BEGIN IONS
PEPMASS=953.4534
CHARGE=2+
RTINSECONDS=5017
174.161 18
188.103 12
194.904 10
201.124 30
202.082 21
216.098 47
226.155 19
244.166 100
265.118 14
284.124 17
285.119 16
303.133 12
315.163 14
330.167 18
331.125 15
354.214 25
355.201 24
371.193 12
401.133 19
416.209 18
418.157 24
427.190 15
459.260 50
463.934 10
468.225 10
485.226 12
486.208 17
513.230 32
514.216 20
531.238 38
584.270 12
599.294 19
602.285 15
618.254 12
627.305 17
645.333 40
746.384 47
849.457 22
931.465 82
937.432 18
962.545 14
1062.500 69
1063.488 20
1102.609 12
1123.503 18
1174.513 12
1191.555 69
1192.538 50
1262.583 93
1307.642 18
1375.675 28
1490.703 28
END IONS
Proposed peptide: LSNTDLAEMGQTWSQPK, probability 0.99
Mods: none
Elemental formula: C81H128N22O29S
Calculated mass: 1904.8938 Da
Error: -0.8 ppm
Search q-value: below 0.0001
From protein: PilY1, Type IV fimbrial biogenesis protein (Signal peptide) (pilY1, Q1LBC8)
Organism: Cupriavidus metallidurans
Fragment annotation: {"y2": 244.166, "y11": 1262.583, "y8": 931.465, "y10": 1191.555, "y9": 1062.500, "y4": 459.260, "int(NT)": 216.098, "y6": 746.384, "y5": 645.333, "b5": 531.238, "b5-H2O": 513.230, "b2": 201.124, "y13": 1490.703, "y12": 1375.675, "y3-H2O": 354.214, "y3-NH3": 355.201, "int(SNTD)": 418.157, "int(SN)": 202.082, "b5-NH3": 514.216, "y2-H2O": 226.155, "int(TDL)": 330.167, "b4": 416.209, "b6-NH3": 627.305, "int(NTD)": 331.125, "b3": 315.163, "int(NT-CO)": 188.103, "y10-NH3": 1174.513}

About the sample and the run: Species: Cupriavidus metallidurans CH34. Experimental condition: medium: Tris-buffered mineral salt medium with sodium gluconate. Proteolytic enzyme: trypsin. Acquired on Orbitrap Exploris 480 with HCD.